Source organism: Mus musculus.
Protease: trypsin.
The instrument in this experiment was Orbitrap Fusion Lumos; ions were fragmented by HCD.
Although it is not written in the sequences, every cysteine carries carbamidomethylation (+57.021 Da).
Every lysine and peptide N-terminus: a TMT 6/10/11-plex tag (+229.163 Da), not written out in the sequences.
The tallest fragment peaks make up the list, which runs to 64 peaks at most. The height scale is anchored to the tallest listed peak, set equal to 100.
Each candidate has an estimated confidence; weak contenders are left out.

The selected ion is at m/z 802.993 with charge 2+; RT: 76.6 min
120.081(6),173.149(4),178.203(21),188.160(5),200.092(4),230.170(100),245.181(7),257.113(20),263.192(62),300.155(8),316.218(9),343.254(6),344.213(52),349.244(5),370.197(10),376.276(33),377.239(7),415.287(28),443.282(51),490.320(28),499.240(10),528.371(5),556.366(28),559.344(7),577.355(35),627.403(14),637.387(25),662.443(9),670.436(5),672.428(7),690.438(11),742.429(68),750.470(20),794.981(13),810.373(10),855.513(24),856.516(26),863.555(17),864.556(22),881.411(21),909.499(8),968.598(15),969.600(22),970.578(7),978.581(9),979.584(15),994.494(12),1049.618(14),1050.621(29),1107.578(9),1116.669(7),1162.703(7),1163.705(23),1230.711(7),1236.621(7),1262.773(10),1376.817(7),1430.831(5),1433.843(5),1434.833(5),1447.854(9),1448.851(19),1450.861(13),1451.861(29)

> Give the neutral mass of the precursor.
Using (m/z − 1.00728) × 2, the mass is 1603.971 Da.

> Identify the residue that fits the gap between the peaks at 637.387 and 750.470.
The gap equals 113.083 and corresponds to leucine or isoleucine (L/I), which has a residue mass of 113.084.

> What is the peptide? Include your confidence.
{"NVIADILFNK": "confident"}

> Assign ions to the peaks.
y1 = 376.28 | y2 = 490.32 | y3 = 637.39 | y4 = 750.47 | y5 = 863.56 | y6 = 978.58 | y7 = 1049.62 | y8 = 1162.70 | b1 = 344.21 | b2 = 443.28 | b3 = 556.37 | b4 = 627.40 | b5 = 742.43 | b6 = 855.51 | b7 = 968.60 | a1 = 316.22 | a2 = 415.29 | a3 = 528.37 | int(IAD) = 300.16 | Imm-F = 120.08 | whole tag = 230.17 | b6 M+1 = 856.52

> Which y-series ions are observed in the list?
y1, y2, y3, y4, y5, y6, y7 and y8.

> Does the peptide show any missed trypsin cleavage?
No.

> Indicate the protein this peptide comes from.
Cytochrome P450 2E1 (Cyp2e1, Q05421), residues 178 to 187.

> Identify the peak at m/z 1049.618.
The annotation at m/z 1049.618 is y7, which stands for the last 7 residues (ADILFNK), charge 1+.